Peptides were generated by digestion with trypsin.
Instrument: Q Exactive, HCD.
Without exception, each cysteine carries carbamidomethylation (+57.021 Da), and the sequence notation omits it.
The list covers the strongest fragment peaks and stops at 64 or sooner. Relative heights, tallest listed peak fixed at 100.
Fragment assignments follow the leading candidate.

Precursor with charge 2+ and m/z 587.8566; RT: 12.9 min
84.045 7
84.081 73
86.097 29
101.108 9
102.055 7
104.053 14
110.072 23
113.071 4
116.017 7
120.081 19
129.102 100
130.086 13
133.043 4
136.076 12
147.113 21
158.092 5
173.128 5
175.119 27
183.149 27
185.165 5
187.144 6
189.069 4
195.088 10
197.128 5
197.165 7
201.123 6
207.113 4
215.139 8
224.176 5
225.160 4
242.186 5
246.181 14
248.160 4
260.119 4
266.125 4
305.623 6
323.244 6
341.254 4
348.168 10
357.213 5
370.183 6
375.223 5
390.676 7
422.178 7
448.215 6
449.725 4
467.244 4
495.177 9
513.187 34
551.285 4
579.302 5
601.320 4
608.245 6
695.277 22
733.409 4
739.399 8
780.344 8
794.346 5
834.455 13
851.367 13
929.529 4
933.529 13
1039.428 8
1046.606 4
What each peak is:
m/z 147.113: y1
m/z 246.181: y2
m/z 375.223: y3
m/z 733.409: y7
m/z 834.455: y8
m/z 933.529: y9
m/z 1046.606: y10
m/z 242.186: b2
m/z 341.254: b3
m/z 929.529: b9
m/z 129.102: y1-H2O
m/z 130.086: y1-NH3
m/z 357.213: y3-H2O
m/z 224.176: b2-H2O
m/z 225.160: b2-NH3
m/z 323.244: b3-H2O
m/z 101.108: a1
m/z 84.045: imm. E-H2O
m/z 84.081: imm. K-NH3
m/z 86.097: imm. L/I
m/z 102.055: imm. E
Peptide call: KLVTGSTIEVK (prob. 0.99)
Modifications: none
Monoisotopic mass: 1173.6969 Da
Error: +1.5 ppm
Bonds covered: 7 of 10
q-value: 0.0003
Precursor neutral mass: 1173.699 Da
Order taken from the database: G5-I8